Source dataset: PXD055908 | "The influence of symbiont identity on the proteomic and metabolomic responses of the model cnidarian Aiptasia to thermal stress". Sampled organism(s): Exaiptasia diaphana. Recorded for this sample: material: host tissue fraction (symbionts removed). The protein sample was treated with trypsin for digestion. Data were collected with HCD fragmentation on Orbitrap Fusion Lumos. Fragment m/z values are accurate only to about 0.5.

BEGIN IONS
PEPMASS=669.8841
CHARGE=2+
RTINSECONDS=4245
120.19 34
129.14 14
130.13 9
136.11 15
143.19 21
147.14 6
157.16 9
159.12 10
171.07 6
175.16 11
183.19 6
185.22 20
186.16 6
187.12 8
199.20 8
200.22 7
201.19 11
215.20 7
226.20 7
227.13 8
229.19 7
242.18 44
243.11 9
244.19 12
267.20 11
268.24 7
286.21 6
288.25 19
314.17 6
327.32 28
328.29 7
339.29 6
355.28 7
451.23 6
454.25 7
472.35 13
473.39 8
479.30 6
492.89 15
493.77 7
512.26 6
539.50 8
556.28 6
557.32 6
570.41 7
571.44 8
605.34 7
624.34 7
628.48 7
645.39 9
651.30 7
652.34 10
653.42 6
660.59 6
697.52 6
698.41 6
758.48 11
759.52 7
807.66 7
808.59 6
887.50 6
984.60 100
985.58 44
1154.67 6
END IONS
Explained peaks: 175.16 is y1 | 288.25 is y2 | 645.39 is y5 | 758.48 is y6 | 887.50 is y7 | 984.60 is y8 | 492.89 is y8^2 | 1154.67 is y10 | 185.22 is b2 | 242.18 is b3 | 355.28 is b4 | 807.66 is b8 | 327.32 is a4 | 157.16 is a2 or y1-18 | 985.58 is y8 M+1
Proposed sequence: LAGIPELLEDLR 0.99
Mods: none
Calculated monoisotopic mass: 1337.7555 Da
Precursor error: -1.4 ppm
Measured neutral mass: 1337.754 Da
Order not shown by the fragments: L1-A2, E9-D10